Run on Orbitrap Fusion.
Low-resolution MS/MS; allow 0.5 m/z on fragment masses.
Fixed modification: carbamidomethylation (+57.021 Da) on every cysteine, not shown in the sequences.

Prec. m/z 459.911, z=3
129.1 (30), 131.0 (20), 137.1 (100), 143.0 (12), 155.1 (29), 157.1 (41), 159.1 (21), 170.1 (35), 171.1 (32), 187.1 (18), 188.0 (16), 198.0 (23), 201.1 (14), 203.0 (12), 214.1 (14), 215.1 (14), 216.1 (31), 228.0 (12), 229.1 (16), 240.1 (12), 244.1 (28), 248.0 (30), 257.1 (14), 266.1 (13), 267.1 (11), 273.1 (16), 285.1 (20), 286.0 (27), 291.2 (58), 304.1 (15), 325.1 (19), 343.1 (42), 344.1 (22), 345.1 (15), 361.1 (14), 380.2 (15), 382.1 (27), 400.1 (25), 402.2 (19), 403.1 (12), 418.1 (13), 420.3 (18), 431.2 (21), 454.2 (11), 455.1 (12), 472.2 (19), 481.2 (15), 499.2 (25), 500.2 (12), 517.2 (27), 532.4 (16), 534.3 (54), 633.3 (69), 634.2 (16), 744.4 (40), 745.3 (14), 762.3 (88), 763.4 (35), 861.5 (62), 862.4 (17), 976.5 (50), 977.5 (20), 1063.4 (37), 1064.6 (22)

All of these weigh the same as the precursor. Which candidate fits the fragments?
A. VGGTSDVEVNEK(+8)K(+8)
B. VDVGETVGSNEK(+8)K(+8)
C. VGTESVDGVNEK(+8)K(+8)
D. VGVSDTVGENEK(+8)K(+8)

Answer: A

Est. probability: 99%
Peak annotations: 129.1 a2, 137.1 y1-H2O, 155.1 y1, 157.1 b2, 214.1 b3, 291.2 y2, 402.2 b5, 420.3 y3, 431.2 y7^2+, 454.2 precursor-H2O^3+, 499.2 b6-H2O, 517.2 b6 or y4-NH3, 532.4 y9^2+, 534.3 y4, 633.3 y5, 634.2 y5 13C, 762.3 y6, 763.4 y6 13C, 861.5 y7, 862.4 y7 13C, 976.5 y8, 977.5 y8 13C, 1063.4 y9, 1064.6 y9 13C